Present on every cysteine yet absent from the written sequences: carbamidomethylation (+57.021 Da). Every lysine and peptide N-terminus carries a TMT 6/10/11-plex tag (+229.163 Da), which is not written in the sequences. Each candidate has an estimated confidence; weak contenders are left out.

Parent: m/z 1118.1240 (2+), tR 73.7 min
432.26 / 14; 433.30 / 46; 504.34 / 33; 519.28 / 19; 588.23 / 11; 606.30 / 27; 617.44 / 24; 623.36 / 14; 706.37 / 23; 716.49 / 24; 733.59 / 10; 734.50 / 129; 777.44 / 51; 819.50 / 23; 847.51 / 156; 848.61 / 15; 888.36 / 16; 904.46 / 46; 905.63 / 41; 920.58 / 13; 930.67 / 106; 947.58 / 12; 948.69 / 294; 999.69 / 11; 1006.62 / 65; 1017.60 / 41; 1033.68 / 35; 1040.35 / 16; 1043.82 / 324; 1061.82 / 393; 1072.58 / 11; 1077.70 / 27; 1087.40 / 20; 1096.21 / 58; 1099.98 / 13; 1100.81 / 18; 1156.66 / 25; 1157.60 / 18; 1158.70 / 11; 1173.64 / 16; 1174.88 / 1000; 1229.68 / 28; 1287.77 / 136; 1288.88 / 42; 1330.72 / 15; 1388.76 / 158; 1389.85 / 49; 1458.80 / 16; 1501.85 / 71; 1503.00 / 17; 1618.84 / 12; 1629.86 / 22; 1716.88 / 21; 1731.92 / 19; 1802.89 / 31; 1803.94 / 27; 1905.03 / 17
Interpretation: TTSSQLTLPATQCLAGK [99%]
Theoretical neutral mass: 2234.2346 Da
Explained intensity: 88%
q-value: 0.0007
Peptide ends: one end was not made by the enzyme
Fragment annotation: y2 433.30, y3 504.34, y4 617.44, y5 777.44, y7 1006.62, y8 1077.70, y9 1174.88, y10 1287.77, y11 1388.76, y12 1501.85, y13 1629.86, y14 1716.88, b4 606.30, b5 734.50, b6 847.51, b7 948.69, b8 1061.82, b10 1229.68, b12 1458.80, b13 1618.84, b14 1731.92, b15 1802.89, y9-H2O 1156.66, b5-H2O 716.49, b7-H2O 930.67, b8-H2O 1043.82, a5 706.37, a6 819.50, a8 1033.68, b6 isotope 848.61, y10 isotope 1288.88, y11 isotope 1389.85, y12 isotope 1503.00

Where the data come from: The sample under study is from Homo sapiens. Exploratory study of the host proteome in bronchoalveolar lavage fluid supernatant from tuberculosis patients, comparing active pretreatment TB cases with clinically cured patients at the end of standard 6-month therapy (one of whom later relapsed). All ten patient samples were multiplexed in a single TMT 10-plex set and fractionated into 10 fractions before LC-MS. Sample details: material: bronchoalveolar lavage fluid supernatant; mixed groups: active TB pretreatment and end of treatment in one TMT set; extract: albumin and IgG depleted, C18 StageTip fractionated peptides; fraction: fraction 6. Digested with trypsin. How were the spectra acquired? On Orbitrap Fusion Lumos, using CID. Fragment tolerance: 0.5 m/z.